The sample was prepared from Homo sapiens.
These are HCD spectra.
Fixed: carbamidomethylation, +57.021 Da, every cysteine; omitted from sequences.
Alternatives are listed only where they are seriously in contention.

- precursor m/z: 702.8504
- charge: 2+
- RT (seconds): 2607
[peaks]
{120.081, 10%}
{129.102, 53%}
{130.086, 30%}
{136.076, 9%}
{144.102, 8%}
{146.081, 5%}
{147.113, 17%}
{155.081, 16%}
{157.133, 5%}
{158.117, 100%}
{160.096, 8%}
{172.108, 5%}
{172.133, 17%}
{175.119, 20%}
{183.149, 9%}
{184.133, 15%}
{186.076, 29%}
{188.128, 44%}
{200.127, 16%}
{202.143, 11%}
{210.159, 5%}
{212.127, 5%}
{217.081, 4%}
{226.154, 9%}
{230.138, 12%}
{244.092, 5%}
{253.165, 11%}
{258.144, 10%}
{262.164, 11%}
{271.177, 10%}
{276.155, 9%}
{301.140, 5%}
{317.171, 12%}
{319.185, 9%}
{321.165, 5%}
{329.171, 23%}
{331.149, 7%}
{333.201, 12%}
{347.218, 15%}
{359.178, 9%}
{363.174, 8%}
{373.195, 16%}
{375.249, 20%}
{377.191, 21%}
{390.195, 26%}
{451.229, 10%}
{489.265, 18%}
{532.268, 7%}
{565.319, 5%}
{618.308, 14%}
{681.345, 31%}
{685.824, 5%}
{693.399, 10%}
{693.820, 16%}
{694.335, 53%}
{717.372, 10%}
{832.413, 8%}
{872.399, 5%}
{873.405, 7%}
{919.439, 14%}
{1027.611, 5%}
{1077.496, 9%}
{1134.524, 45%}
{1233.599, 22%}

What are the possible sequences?
(+43.01)-KVGGTSDVEVNEK
P(correct): 0.99

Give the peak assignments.
129.102 is y1-H2O+, 130.086 is y1-NH3+, 147.113 is y1+, 172.108 is b1+, 253.165 is b2-H2O+, 258.144 is y2-H2O+, 271.177 is b2+, 276.155 is y2+, 390.195 is y3+, 489.265 is y4+, 618.308 is y5+, 694.335 is precursor-NH3++, 717.372 is y6+, 832.413 is y7+, 919.439 is y8+, 1077.496 is y10+, 1134.524 is y11+, 1233.599 is y12+

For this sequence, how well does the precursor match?
Theory gives m/z 702.8519; the error is then -2.1 ppm.

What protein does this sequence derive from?
60 kDa heat shock protein, mitochondrial (HSPD1, P10809), residues 405 to 417.